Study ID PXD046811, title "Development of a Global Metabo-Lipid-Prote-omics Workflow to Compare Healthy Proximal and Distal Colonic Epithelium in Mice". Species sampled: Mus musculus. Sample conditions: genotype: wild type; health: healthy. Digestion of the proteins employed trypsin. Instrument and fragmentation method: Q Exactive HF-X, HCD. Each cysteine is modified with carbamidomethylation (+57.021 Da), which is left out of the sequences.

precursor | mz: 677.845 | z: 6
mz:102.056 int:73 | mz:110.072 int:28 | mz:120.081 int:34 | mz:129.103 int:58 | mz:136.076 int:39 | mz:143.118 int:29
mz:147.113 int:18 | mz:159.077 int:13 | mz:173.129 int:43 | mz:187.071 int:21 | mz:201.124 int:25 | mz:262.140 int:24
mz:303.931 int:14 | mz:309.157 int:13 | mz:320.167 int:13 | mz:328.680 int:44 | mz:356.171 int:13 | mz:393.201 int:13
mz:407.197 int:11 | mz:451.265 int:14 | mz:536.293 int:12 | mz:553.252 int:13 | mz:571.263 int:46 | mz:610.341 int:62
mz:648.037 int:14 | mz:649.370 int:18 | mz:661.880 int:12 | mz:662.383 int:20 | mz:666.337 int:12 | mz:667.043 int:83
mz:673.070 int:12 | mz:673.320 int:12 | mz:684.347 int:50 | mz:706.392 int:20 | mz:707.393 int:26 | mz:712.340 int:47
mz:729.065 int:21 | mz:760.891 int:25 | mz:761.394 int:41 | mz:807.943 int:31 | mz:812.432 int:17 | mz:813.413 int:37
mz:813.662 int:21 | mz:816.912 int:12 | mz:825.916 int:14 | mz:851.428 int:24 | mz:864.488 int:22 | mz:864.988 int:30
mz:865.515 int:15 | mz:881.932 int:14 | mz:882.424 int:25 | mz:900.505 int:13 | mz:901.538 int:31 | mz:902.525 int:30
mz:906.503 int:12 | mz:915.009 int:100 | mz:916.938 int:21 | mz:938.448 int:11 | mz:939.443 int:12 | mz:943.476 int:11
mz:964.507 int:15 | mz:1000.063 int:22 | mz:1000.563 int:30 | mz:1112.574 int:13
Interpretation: FAHTNIESLVKEYDDN(+0.98)GEGITIFRPLHLANKFEDK 0.40
Peaks accounted for:
- 915.009: y15^2
- 667.043: y17^3
- 102.056: E immonium
- 610.341: y15^3
- 129.103: y1-18
- 684.347: b6
- 571.263: b5
- 173.129: int(SL-28)
- 136.076: Y immonium
- 120.081: F immonium
- 807.943: y13^2
- 864.988: y14^2 iso1
- 1000.563: y17^2 iso1
- 110.072: H immonium
- 201.124: int(SL)
- 262.140: y2
- 851.428: y7
- 864.488: y14^2
- 1000.063: y17^2
- 729.065: y19^3
- 187.071: int(GE)
- 147.113: y1
- 964.507: y8
- 648.037: y16^3
- 1112.574: b10
- 159.077: int(GE-28)
- 356.171: b3
- 553.252: b5-18
- 906.503: y15-17^2
- 407.197: b7^2